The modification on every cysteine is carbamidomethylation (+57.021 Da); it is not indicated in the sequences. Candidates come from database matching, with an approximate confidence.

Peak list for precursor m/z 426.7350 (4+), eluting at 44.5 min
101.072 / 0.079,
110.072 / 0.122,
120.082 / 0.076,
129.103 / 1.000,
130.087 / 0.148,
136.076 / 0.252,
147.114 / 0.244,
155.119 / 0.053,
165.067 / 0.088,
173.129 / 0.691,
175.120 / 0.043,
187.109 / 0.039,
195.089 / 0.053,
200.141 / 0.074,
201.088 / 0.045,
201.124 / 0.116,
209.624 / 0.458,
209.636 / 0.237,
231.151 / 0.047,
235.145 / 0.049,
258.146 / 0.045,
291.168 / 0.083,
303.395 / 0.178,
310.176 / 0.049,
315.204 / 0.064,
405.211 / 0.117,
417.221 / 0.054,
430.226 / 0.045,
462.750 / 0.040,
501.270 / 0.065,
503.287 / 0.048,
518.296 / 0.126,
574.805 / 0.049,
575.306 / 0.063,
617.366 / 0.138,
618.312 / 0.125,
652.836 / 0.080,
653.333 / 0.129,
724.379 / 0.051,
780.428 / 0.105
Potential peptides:
- TVAKKDGSHYVINGSK (prob. 99%)
Molecular formula: C74H122N22O24
Calculated monoisotopic mass: 1702.9002 Da
Mass error: +6.2 ppm
Cleavages seen: 8 of 15
Annotation:
110.072,imm(H)
129.103,y1-H2O
130.087,y1-NH3
136.076,imm(Y)
147.114,y1
173.129,a2
200.141,internal AK
201.124,b2
291.168,y3
405.211,y4
462.750,b9++
501.270,y5-NH3
518.296,y5
617.366,y6
652.836,y12++
780.428,y7

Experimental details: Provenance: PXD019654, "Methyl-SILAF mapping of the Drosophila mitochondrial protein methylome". This sample is of Drosophila melanogaster origin. Enzyme: trypsin. Peptides were fragmented with HCD.